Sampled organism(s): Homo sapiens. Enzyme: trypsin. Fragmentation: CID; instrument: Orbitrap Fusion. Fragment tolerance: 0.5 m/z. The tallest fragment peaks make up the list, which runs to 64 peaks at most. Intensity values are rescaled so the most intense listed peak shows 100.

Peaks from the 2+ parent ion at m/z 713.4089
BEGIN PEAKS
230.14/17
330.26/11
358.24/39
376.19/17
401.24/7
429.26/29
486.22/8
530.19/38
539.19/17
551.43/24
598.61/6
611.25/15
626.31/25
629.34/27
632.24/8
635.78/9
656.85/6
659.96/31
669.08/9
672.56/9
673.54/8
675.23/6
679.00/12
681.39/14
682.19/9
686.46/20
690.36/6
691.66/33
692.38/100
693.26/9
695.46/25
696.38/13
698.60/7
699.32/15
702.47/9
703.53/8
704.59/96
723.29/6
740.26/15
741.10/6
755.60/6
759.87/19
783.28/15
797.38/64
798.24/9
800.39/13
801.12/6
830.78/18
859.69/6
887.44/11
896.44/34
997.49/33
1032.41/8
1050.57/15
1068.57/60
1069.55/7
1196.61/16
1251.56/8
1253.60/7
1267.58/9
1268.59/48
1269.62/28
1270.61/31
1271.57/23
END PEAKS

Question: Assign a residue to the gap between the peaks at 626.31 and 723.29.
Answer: Difference 96.98, in line with proline (P) (residue mass 97.05).

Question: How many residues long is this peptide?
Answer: Peptide length = 8 residues.

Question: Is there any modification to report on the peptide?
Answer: Yes. To report: a TMT 6/10/11-plex tag on the N-terminus and a TMT 6/10/11-plex tag on K8.

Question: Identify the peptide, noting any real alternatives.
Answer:
1. [TMT6plex]-QSEEPHIK[TMT6plex] (prob. 85%)

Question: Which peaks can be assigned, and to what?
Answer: a1 at 330.26 | b1 at 358.24 | y1 at 376.19 | y3 at 626.31 | a4 at 675.23 | p-H2O++ at 704.59 | y4 at 723.29 | b5-NH3 at 783.28 | b5 at 800.39 | b7-H2O at 1032.41 | b7 at 1050.57 | y7 at 1068.57 | y7 isotope at 1069.55

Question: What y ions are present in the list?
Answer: y1, y3, y4 and y7.

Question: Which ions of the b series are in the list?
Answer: b1, b5 and b7.

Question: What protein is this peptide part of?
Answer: Dedicator of cytokinesis protein 10 (DOCK10, Q96BY6), residues 474 to 481.